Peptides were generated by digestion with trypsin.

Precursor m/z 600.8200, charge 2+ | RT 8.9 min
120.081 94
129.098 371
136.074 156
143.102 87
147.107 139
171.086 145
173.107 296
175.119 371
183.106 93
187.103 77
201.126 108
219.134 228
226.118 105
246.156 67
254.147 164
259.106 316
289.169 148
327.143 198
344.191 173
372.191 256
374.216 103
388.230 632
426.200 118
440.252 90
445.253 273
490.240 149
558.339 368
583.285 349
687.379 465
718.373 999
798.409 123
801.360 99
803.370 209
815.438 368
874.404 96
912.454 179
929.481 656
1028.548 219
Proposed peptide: ATVNQELAQAR
P(correct): 99%
PTMs: none; Molecular formula: C49H85N17O18; Precursor error: -0.3 ppm; Share of listed intensity explained: 39%; Backbone bonds with an ion: 9 of 10; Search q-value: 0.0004
Interpreted peaks:
| m/z | ion |
|---|---|
| 929.481 | y8 |
| 687.379 | y6 |
| 175.119 | y1 |
| 558.339 | y5 |
| 815.438 | y7 |
| 445.253 | y4 |
| 1028.548 | y9 |
| 912.454 | y8-17 |
| 344.191 | y6(2+) |
| 254.147 | b3-18 |
| 798.409 | y7-17 |
| 374.216 | y3 |
| 246.156 | y2 |